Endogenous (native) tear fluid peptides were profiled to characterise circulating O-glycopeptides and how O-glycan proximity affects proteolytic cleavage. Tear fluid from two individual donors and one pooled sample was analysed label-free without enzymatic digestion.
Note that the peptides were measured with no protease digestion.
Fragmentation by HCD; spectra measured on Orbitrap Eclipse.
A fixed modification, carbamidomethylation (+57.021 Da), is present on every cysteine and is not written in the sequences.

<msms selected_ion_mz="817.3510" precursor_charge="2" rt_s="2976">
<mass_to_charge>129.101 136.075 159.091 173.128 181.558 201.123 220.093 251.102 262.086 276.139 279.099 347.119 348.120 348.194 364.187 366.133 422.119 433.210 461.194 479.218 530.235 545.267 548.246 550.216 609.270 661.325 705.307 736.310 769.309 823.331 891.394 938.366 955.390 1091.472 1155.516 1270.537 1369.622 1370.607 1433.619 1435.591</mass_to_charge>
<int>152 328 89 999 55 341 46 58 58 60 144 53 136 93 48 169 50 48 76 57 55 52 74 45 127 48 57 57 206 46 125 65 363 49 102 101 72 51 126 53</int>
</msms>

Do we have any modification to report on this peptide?
Yes. To report: oxidation on M10.

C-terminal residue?
It is asparagine (N).

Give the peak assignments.
mz,ion
136.075,immonium Y
159.091,immonium W
173.128,a2
201.123,b2
220.093,y2
262.086,int. NM[Oxidation]
276.139,int. M[Oxidation]K
279.099,int. YD
347.119,int. WC
348.120,int. YDS-H2O
348.194,y3
364.187,b3
366.133,int. YDS
422.119,int. CNM[Oxidation]
461.194,b4-H2O
479.218,b4
548.246,b5-H2O
550.216,int. CNM[Oxidation]K
609.270,y5
661.325,b6-H2O
705.307,y6-CH4SO
769.309,y6
938.366,y7-NH3
955.390,y7
1155.516,y9
1270.537,y10
1433.619,y11

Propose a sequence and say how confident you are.
- TVYDSIWCNM[Oxidation]KSN (99%)